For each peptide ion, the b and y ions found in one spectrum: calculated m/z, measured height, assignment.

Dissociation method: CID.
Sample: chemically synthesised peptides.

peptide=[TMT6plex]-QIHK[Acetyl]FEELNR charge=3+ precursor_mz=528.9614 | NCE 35
m/z=175.119, I=6 = y1
m/z=289.162, I=5 = y2
m/z=304.690, I=18 = b3^2
m/z=330.669, I=2 = y5^2
m/z=358.229, I=13 = b1
m/z=389.742, I=100 = b4^2
m/z=402.246, I=18 = y3
m/z=404.203, I=3 = y6^2
m/z=463.276, I=53 = b5^2
m/z=471.313, I=28 = b2
m/z=489.256, I=49 = y7^2
m/z=557.786, I=8 = y8^2
m/z=592.319, I=32 = b7^2
m/z=608.372, I=53 = b3
m/z=614.328, I=2 = y9^2
m/z=648.861, I=9 = b8^2
m/z=660.331, I=53 = y5
m/z=705.883, I=13 = b9^2
m/z=778.477, I=5 = b4
m/z=807.400, I=74 = y6
m/z=977.505, I=17 = y7

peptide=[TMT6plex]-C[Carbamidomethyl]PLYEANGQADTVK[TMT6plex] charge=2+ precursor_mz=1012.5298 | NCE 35
m/z=376.276, I=45 = y1
m/z=390.201, I=50 = b1
m/z=474.272, I=1 = y7^2
m/z=475.344, I=13 = y2
m/z=487.254, I=5 = b2
m/z=576.392, I=100 = y3
m/z=600.338, I=29 = b3
m/z=691.419, I=22 = y4
m/z=712.865, I=2 = y11^2
m/z=762.456, I=31 = y5
m/z=763.401, I=43 = b4
m/z=817.933, I=15 = y13^2
m/z=890.514, I=8 = y6
m/z=892.444, I=66 = b5
m/z=947.536, I=38 = y7
m/z=963.481, I=33 = b6
m/z=1061.579, I=29 = y8
m/z=1077.524, I=24 = b7
m/z=1132.616, I=55 = y9
m/z=1134.545, I=10 = b8
m/z=1261.659, I=40 = y10
m/z=1262.604, I=35 = b9
m/z=1333.641, I=15 = b10
m/z=1424.722, I=25 = y11
m/z=1448.668, I=76 = b11
m/z=1537.806, I=3 = y12
m/z=1549.715, I=9 = b12
m/z=1634.859, I=70 = y13
m/z=1648.784, I=17 = b13

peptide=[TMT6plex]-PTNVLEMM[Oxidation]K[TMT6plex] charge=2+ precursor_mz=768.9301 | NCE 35
m/z=641.382, I=100 = b4
m/z=654.352, I=50 = y3
m/z=754.466, I=50 = b5
m/z=883.509, I=100 = b6

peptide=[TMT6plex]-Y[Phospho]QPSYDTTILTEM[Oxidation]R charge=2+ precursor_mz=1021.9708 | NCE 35
m/z=322.154, I=3 = y2
m/z=451.197, I=3 = y3
m/z=473.200, I=16 = b1
m/z=552.245, I=7 = y4
m/z=601.258, I=47 = b2
m/z=665.329, I=17 = y5
m/z=698.311, I=2 = b3
m/z=778.413, I=7 = y6
m/z=785.343, I=4 = b4
m/z=879.460, I=5 = y7
m/z=948.407, I=7 = b5
m/z=980.508, I=100 = y8
m/z=1063.433, I=89 = b6
m/z=1095.535, I=7 = y9
m/z=1164.481, I=4 = b7
m/z=1258.598, I=5 = y10
m/z=1265.529, I=1 = b8
m/z=1345.630, I=1 = y11
m/z=1378.613, I=16 = b9
m/z=1442.683, I=15 = y12
m/z=1491.697, I=14 = b10
m/z=1570.742, I=2 = y13
m/z=1721.787, I=6 = b12
m/z=1868.823, I=3 = b13

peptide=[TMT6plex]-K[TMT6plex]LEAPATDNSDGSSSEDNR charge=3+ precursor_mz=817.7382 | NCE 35
m/z=289.162, I=27 = y2
m/z=294.218, I=2 = b1^2
m/z=350.760, I=2 = b2^2
m/z=404.189, I=3 = y3
m/z=415.281, I=27 = b3^2
m/z=450.800, I=19 = b4^2
m/z=499.326, I=6 = b5^2
m/z=527.208, I=1 = y10^2
m/z=533.231, I=2 = y4
m/z=534.845, I=16 = b6^2
m/z=585.368, I=9 = b7^2
m/z=587.428, I=4 = b1
m/z=620.263, I=3 = y5
m/z=642.882, I=52 = b8^2
m/z=692.266, I=1 = y13^2
m/z=700.512, I=23 = b2
m/z=707.295, I=5 = y6
m/z=743.419, I=10 = b10^2
m/z=776.311, I=10 = y15^2
m/z=794.328, I=7 = y7
m/z=800.933, I=59 = b11^2
m/z=829.555, I=14 = b3
m/z=851.349, I=49 = y8
m/z=872.960, I=6 = b13^2
m/z=900.592, I=21 = b4
m/z=916.476, I=3 = b14^2
m/z=959.992, I=1 = b15^2
m/z=966.376, I=11 = y9
m/z=1024.513, I=9 = b16^2
m/z=1053.408, I=7 = y10
m/z=1068.682, I=5 = b6
m/z=1082.026, I=100 = b17^2
m/z=1139.048, I=9 = b18^2
m/z=1167.451, I=20 = y11
m/z=1169.729, I=5 = b7
m/z=1282.478, I=4 = y12
m/z=1284.756, I=5 = b8
m/z=1383.526, I=3 = y13
m/z=1398.799, I=1 = b9
m/z=1454.563, I=1 = y14
m/z=1551.615, I=5 = y15
m/z=1622.652, I=3 = y16

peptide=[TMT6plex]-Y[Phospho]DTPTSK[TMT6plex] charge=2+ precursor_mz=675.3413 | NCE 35
m/z=331.208, I=2 = y4^2
m/z=376.276, I=38 = y1
m/z=381.732, I=2 = y5^2
m/z=439.245, I=6 = y6^2
m/z=463.308, I=12 = y2
m/z=473.200, I=20 = b1
m/z=564.355, I=4 = y3
m/z=588.227, I=100 = b2
m/z=661.408, I=46 = y4
m/z=689.274, I=10 = b3
m/z=762.456, I=93 = y5
m/z=786.327, I=2 = b4
m/z=877.483, I=16 = y6
m/z=887.375, I=4 = b5
m/z=974.407, I=9 = b6

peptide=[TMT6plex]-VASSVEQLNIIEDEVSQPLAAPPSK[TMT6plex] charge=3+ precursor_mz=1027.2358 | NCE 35
m/z=329.239, I=3 = b1
m/z=376.276, I=4 = y1
m/z=463.308, I=1 = y2
m/z=487.308, I=3 = b3
m/z=505.316, I=4 = y8^2
m/z=560.361, I=4 = y3
m/z=574.340, I=1 = b4
m/z=612.861, I=1 = y10^2
m/z=657.413, I=100 = y4
m/z=673.408, I=4 = b5
m/z=728.450, I=16 = y5
m/z=799.488, I=4 = y6
m/z=802.451, I=4 = b6
m/z=912.572, I=1 = y7
m/z=930.509, I=4 = b7
m/z=1009.624, I=23 = y8
m/z=1043.593, I=6 = b8
m/z=1157.636, I=3 = b9
m/z=1204.150, I=3 = y20^2
m/z=1224.715, I=4 = y10
m/z=1270.720, I=12 = b10
m/z=1383.804, I=6 = b11
m/z=1452.826, I=6 = y12
m/z=1512.847, I=3 = b12
m/z=1855.985, I=6 = b15
m/z=1943.017, I=1 = b16

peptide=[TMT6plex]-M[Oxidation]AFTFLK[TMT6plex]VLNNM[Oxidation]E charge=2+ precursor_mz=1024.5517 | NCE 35
m/z=377.206, I=9 = b1
m/z=523.182, I=9 = y4
m/z=595.311, I=9 = b3
m/z=636.266, I=9 = y5
m/z=657.388, I=27 = b7^2
m/z=696.359, I=9 = b4
m/z=706.922, I=36 = b8^2
m/z=735.334, I=9 = y6
m/z=763.464, I=64 = b9^2
m/z=820.486, I=45 = b10^2
m/z=836.453, I=9 = y12^2
m/z=843.427, I=18 = b5
m/z=877.507, I=82 = b11^2
m/z=951.025, I=100 = b12^2
m/z=956.511, I=27 = b6
m/z=1092.592, I=27 = y7
m/z=1205.676, I=18 = y8
m/z=1313.769, I=18 = b7
m/z=1352.745, I=18 = y9
m/z=1412.838, I=18 = b8
m/z=1453.792, I=18 = y10
m/z=1525.922, I=18 = b9
m/z=1600.861, I=9 = y11

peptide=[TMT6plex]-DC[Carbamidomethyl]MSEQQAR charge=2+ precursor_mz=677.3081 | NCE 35
m/z=246.156, I=3 = y2
m/z=345.197, I=54 = b1
m/z=374.215, I=4 = y3
m/z=425.198, I=3 = y7^2
m/z=502.273, I=77 = y4
m/z=505.228, I=20 = b2
m/z=636.268, I=58 = b3
m/z=718.348, I=21 = y6
m/z=723.300, I=30 = b4
m/z=849.388, I=23 = y7
m/z=852.343, I=100 = b5
m/z=980.401, I=43 = b6
m/z=1009.419, I=75 = y8
m/z=1108.460, I=40 = b7
m/z=1179.497, I=42 = b8

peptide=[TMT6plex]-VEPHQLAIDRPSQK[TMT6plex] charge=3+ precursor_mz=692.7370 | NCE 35
m/z=329.239, I=13 = b1
m/z=344.713, I=2 = y4^2
m/z=346.700, I=3 = b4^2
m/z=376.276, I=16 = y1
m/z=410.729, I=17 = b5^2
m/z=422.764, I=84 = y5^2
m/z=458.281, I=40 = b2
m/z=467.271, I=13 = b6^2
m/z=480.277, I=2 = y6^2
m/z=502.790, I=16 = b7^2
m/z=504.334, I=5 = y2
m/z=536.819, I=3 = y7^2
m/z=555.334, I=3 = b3
m/z=559.332, I=3 = b8^2
m/z=572.338, I=6 = y8^2
m/z=591.366, I=4 = y3
m/z=616.845, I=6 = b9^2
m/z=628.880, I=15 = y9^2
m/z=688.419, I=12 = y4
m/z=743.422, I=3 = b11^2
m/z=761.439, I=6 = y11^2
m/z=786.938, I=5 = b12^2
m/z=809.965, I=100 = y12^2
m/z=820.451, I=3 = b5
m/z=844.520, I=8 = y5
m/z=850.968, I=14 = b13^2
m/z=874.486, I=28 = y13^2
m/z=933.536, I=2 = b6
m/z=959.547, I=60 = y6
m/z=1004.573, I=4 = b7
m/z=1072.631, I=2 = y7
m/z=1117.657, I=1 = b8
m/z=1143.668, I=2 = y8
m/z=1232.684, I=19 = b9

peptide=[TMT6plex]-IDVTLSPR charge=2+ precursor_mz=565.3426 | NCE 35
m/z=175.119, I=5 = y1
m/z=272.172, I=9 = y2
m/z=343.254, I=15 = b1
m/z=359.204, I=7 = y3
m/z=458.281, I=100 = b2
m/z=472.288, I=5 = y4
m/z=557.350, I=11 = b3
m/z=573.336, I=10 = y5
m/z=658.397, I=17 = b4
m/z=672.404, I=97 = y6
m/z=771.481, I=24 = b5
m/z=787.431, I=37 = y7
m/z=858.513, I=46 = b6
m/z=955.566, I=7 = b7

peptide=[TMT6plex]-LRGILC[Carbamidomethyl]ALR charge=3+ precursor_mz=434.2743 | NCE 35
m/z=175.119, I=27 = y1
m/z=250.181, I=16 = b2^2
m/z=260.139, I=3 = y4^2
m/z=278.692, I=7 = b3^2
m/z=288.203, I=6 = y2
m/z=316.681, I=4 = y5^2
m/z=335.234, I=3 = b4^2
m/z=343.254, I=7 = b1
m/z=359.240, I=22 = y3
m/z=391.776, I=8 = b5^2
m/z=471.791, I=29 = b6^2
m/z=479.784, I=3 = y8^2
m/z=499.355, I=2 = b2
m/z=507.310, I=100 = b7^2
m/z=519.271, I=54 = y4
m/z=556.377, I=2 = b3
m/z=563.852, I=79 = b8^2
m/z=632.355, I=24 = y5
m/z=745.439, I=4 = y6
m/z=782.545, I=1 = b5
m/z=802.460, I=8 = y7
m/z=942.576, I=1 = b6
m/z=1013.613, I=7 = b7

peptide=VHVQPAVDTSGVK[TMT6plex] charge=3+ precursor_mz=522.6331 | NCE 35
m/z=168.605, I=1 = b3^2
m/z=237.135, I=1 = b2
m/z=266.686, I=1 = y3^2
m/z=310.202, I=4 = y4^2
m/z=316.679, I=2 = b6^2
m/z=336.203, I=2 = b3
m/z=360.726, I=4 = y5^2
m/z=366.214, I=5 = b7^2
m/z=376.276, I=73 = y1
m/z=418.240, I=8 = y6^2
m/z=423.727, I=1 = b8^2
m/z=464.262, I=6 = b4
m/z=474.251, I=18 = b9^2
m/z=475.344, I=28 = y2
m/z=503.293, I=7 = y8^2
m/z=517.767, I=2 = b10^2
m/z=532.366, I=33 = y3
m/z=546.278, I=24 = b11^2
m/z=551.819, I=6 = y9^2
m/z=561.314, I=1 = b5
m/z=595.812, I=100 = b12^2
m/z=619.398, I=10 = y4
m/z=632.352, I=4 = b6
m/z=665.382, I=1 = y11^2
m/z=720.445, I=1 = y5
m/z=731.420, I=11 = b7
m/z=835.472, I=2 = y6
m/z=846.447, I=3 = b8
m/z=947.495, I=3 = b9
m/z=1091.548, I=3 = b11

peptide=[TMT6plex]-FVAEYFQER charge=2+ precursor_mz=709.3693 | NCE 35
m/z=304.162, I=3 = y2
m/z=377.239, I=60 = b1
m/z=432.220, I=4 = y3
m/z=476.307, I=44 = b2
m/z=547.344, I=32 = b3
m/z=579.289, I=12 = y4
m/z=676.387, I=100 = b4
m/z=742.352, I=85 = y5
m/z=839.450, I=75 = b5
m/z=871.394, I=24 = y6
m/z=942.432, I=73 = y7
m/z=986.518, I=40 = b6
m/z=1041.500, I=72 = y8
m/z=1114.577, I=26 = b7
m/z=1243.620, I=34 = b8